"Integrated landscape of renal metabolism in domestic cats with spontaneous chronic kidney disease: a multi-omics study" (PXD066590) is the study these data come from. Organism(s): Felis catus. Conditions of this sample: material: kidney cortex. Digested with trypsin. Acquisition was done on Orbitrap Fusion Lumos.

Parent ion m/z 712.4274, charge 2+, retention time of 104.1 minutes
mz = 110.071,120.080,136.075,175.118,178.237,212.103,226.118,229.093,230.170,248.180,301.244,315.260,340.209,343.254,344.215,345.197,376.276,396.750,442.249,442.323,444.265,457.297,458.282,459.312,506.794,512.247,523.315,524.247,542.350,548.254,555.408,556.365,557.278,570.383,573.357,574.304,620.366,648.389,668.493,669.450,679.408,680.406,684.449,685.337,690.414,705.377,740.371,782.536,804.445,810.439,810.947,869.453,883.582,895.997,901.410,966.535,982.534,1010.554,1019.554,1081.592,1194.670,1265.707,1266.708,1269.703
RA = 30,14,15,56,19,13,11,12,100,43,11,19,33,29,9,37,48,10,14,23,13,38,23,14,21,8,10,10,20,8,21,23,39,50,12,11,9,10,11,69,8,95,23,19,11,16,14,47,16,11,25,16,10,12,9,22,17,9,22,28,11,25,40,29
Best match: (tmt)-LVLINTPPGDR (0.99)
Cleavages seen: 7 of 10
Protein match: Hydroxypyruvate isomerase (putative) (HYI, A0ABI8AF89)
Protein's organism: Felis catus
Stretches of unproven order: P7-D10
Matched peaks:
175.12,y1
230.17,cleaved tag
315.26,a1
343.25,b1
442.32,b2
524.25,y5-17
555.41,b3
668.49,b4
782.54,b5
869.45,y8
883.58,b6
982.53,y9
1081.59,y10